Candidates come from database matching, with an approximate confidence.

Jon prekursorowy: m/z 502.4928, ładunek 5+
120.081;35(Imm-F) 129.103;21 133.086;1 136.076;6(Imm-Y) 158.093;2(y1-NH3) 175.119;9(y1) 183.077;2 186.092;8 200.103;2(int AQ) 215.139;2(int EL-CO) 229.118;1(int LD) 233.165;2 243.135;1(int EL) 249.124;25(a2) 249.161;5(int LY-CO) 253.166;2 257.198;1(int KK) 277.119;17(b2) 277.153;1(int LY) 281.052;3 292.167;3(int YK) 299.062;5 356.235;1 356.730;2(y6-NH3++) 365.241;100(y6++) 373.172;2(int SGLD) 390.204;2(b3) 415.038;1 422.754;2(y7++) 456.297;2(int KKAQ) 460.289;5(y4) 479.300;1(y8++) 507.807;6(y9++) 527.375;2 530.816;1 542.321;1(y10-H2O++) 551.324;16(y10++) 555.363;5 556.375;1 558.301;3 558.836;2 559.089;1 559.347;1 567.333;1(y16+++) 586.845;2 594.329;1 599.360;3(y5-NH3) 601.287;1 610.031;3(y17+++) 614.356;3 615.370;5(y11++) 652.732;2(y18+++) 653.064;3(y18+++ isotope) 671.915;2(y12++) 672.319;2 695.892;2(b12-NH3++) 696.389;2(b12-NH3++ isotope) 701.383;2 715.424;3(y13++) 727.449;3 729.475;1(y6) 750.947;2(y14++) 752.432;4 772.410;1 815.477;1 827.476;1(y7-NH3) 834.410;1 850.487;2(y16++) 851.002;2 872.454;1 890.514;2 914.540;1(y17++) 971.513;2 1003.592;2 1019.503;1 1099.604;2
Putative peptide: FELYKKAQASLKSGLDLRSVVR [0.99]
Modified residues: none
Calculated monoisotopic mass: 2507.4224 Da
Matched intensity: 75%
Species: Homo sapiens
Neutral mass: 2507.428 Da

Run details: The sample derives from Homo sapiens. Proteins were proteolysed with trypsin. Fragmentation = HCD.